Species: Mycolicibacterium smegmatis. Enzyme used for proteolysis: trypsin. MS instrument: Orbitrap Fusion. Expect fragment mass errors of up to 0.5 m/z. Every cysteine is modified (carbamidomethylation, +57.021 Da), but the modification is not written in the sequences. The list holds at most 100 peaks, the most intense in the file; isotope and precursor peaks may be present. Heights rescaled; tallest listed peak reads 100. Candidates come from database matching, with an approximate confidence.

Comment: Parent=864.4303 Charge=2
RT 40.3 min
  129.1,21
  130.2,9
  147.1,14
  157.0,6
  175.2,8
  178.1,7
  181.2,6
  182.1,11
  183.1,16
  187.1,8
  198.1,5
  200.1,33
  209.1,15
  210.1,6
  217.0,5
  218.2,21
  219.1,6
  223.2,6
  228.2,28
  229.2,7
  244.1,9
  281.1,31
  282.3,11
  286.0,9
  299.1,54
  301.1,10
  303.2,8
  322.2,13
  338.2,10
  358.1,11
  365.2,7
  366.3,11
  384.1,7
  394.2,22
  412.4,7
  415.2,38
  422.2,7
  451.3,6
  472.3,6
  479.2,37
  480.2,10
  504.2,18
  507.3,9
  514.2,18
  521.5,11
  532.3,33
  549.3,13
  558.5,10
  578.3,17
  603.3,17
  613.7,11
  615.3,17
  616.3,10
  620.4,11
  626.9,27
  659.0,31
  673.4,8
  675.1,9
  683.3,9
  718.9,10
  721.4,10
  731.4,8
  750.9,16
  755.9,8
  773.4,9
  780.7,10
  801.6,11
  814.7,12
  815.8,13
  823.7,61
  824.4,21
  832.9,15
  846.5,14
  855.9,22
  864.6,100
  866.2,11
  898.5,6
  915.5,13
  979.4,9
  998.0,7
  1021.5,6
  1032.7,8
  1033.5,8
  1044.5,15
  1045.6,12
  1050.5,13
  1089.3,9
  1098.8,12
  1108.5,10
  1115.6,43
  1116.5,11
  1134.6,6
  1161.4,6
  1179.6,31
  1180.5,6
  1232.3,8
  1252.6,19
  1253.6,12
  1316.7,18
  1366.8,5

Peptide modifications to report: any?
Yes, list oxidation on M14.

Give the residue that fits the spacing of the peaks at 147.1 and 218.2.
That is a gap of 71.1, so it matches alanine (A) (residue mass 71.0).

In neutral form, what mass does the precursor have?
1726.846 Da, which is the difference m/z − 1.00728 multiplied by 2.

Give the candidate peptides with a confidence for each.
QVALHAENWTVGGM(ox)AK (secure, 99%)

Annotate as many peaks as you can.
129.1 [y1-H2O] | 147.1 [y1] | 200.1 [a2] | 218.2 [y2] | 228.2 [b2] | 281.1 [b3-H2O] | 299.1 [b3] | 365.2 [y3] | 412.4 [b4] | 422.2 [y4] | 479.2 [y5] | 480.2 [y5 iso1] | 532.3 [b5-NH3] | 549.3 [b5] | 578.3 [y6] | 603.3 [b6-NH3] | 620.4 [b6] | 659.0 [y12++] | 721.4 [a7] | 731.4 [b7-H2O] | 750.9 [y14++] | 979.4 [y9] | 1108.5 [y10] | 1179.6 [y11] | 1180.5 [y11 iso1] | 1316.7 [y12]

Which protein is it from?
Arginine biosynthesis bifunctional protein ArgJ (argJ, A0QYT1), residues 168 to 183.

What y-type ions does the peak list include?
y1, y2, y3, y4, y5, y6, y9, y10, y11, y12 and y14.

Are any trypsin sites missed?
None.